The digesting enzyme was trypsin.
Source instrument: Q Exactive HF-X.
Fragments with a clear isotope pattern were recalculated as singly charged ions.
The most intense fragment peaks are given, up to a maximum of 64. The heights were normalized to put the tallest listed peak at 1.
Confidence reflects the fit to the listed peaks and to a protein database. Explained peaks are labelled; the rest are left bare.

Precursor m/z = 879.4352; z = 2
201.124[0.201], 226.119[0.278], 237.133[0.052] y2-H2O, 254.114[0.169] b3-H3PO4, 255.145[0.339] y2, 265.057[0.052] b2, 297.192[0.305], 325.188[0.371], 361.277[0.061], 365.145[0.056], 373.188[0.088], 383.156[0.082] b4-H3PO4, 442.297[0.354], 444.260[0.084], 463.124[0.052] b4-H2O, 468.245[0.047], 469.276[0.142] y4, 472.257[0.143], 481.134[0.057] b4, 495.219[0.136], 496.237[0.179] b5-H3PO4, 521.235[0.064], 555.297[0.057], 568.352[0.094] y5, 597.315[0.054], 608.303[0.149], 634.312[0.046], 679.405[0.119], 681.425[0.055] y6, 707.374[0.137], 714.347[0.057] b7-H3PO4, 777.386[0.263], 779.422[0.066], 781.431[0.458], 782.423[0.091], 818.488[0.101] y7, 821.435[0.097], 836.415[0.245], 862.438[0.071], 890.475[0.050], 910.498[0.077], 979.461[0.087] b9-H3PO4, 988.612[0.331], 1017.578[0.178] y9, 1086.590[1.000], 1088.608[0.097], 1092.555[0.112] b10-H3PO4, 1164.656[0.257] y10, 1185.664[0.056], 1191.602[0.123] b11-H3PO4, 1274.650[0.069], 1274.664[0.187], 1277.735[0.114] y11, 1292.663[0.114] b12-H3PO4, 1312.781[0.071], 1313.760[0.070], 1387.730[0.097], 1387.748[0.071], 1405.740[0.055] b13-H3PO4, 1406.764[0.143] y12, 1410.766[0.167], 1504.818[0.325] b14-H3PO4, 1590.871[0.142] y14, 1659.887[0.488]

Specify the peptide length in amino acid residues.
15 residues long.

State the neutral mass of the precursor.
First m/z − 1.00728, then × 2: 1756.856 Da.

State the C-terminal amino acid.
Histidine, symbol H.

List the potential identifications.
  S[Phospho]PSELFAQHIVTIVH 98%

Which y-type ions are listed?
y2, y4, y5, y6, y7, y9, y10, y11, y12 and y14.

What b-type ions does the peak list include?
b2 and b4.